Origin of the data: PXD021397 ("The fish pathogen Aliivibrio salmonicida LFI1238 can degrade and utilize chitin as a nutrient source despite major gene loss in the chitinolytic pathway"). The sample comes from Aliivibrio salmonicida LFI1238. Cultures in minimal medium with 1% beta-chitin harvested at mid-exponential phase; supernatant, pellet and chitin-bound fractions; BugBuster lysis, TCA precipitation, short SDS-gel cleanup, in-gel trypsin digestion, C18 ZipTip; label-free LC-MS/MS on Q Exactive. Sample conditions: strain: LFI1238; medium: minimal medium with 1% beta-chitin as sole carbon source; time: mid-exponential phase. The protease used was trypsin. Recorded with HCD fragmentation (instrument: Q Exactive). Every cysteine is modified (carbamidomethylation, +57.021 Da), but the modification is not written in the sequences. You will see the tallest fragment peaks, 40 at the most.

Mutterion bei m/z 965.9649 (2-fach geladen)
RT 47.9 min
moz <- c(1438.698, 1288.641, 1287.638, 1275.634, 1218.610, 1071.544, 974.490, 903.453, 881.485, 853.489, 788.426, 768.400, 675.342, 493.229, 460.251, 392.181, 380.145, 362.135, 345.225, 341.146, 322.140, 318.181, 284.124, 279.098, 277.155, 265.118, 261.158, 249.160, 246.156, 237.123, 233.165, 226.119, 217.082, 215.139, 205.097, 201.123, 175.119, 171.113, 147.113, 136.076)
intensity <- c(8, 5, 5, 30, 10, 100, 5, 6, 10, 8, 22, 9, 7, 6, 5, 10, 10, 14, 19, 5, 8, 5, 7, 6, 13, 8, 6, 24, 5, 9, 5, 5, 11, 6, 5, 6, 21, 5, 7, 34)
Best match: LYDTYGFPADLTNDVAR
Confidence: almost certain
Could also be: none found
Modified residues: none | Precursor mass error: +2.3 ppm | Matched intensity: 85% | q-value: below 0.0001 | Protein: Alanine--tRNA ligase (alaS, B6ENH9) | Neutral mass: 1929.915 Da | Order not fixed by the main ion series: L1-Y2, T12-N13
Fragment ions: 136.08 = imm. Y; 171.11 = int VA; 175.12 = y1; 205.10 = int GF; 215.14 = int LT; 217.08 = int DT; 237.12 = int TY-CO; 246.16 = y2; 249.16 = a2; 265.12 = int TY; 277.16 = b2; 279.10 = int YD; 284.12 = int PAD; 322.14 = int TYG; 345.23 = y3; 362.14 = int YDT-H2O; 380.15 = int YDT; 392.18 = b3; 460.25 = y4; 493.23 = b4; 675.34 = y6; 788.43 = y7; 903.45 = y8; 974.49 = y9; 1071.54 = y10; 1218.61 = y11; 1275.63 = y12; 1438.70 = y13